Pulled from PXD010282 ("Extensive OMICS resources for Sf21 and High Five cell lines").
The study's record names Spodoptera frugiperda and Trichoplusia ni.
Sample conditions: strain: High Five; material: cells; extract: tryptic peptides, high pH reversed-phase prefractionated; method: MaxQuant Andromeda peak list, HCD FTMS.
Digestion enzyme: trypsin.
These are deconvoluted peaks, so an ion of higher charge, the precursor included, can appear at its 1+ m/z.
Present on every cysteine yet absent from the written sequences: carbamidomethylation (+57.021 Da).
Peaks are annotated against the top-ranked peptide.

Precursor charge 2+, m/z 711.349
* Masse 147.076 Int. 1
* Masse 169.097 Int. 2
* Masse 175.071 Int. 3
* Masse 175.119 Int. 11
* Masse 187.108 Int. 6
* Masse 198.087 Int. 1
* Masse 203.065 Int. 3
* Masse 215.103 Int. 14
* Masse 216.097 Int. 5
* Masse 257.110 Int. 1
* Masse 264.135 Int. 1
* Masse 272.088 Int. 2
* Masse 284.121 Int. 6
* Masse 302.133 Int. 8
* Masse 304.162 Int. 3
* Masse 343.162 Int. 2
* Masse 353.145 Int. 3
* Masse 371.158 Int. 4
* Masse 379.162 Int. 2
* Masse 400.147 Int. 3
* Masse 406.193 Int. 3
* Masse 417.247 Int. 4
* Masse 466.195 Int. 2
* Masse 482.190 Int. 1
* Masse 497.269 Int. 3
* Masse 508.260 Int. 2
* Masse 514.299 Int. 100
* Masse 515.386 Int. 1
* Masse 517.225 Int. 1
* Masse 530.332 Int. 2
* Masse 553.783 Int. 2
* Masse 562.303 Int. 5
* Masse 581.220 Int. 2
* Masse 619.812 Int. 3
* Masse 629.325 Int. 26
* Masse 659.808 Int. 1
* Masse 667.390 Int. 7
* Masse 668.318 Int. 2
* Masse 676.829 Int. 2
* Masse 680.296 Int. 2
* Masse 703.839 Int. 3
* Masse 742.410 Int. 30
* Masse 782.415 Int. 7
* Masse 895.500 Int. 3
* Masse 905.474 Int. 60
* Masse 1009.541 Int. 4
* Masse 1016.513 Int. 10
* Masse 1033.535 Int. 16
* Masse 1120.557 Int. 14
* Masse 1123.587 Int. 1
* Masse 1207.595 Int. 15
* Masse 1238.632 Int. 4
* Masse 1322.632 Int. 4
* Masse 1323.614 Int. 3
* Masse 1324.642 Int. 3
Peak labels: 175.119 = y1 +R, 304.162 = y2 +E, 417.247 = y3 +I, 514.299 = y4 +P, 629.325 = y5 +D, 742.410 = y6 +I, 905.474 = y7 +Y, 1033.535 = y8 +Q, 1120.557 = y9 +S, 1207.595 = y10 +S, 1322.632 = y11 +D, 215.103 = b2 +VD, 302.133 = b3 +S, 517.225 = b5 +SQ, 680.296 = b6 +Y, 497.269 = y4-17, 1016.513 = y8-17, 508.260 = y8-18^2+, 284.121 = b3-18, 371.158 = b4-18, 187.108 = a2, 147.076 = int SS-28, 175.071 = int SS, 198.087 = int SQ-18, 203.065 = int DS, 216.097 = int SQ, 379.162 = int SQY, 466.195 = int SSQY
Ranking:
- VDSSQYIDPIER | 0.99
Modified residues: none | Chemical formula: C61H96N16O23 | Bonds covered: 11 of 11 | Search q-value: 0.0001 | Protein's organism: Trichoplusia ni | Observed mass: 1420.683 Da | Residues the ladder does not order: none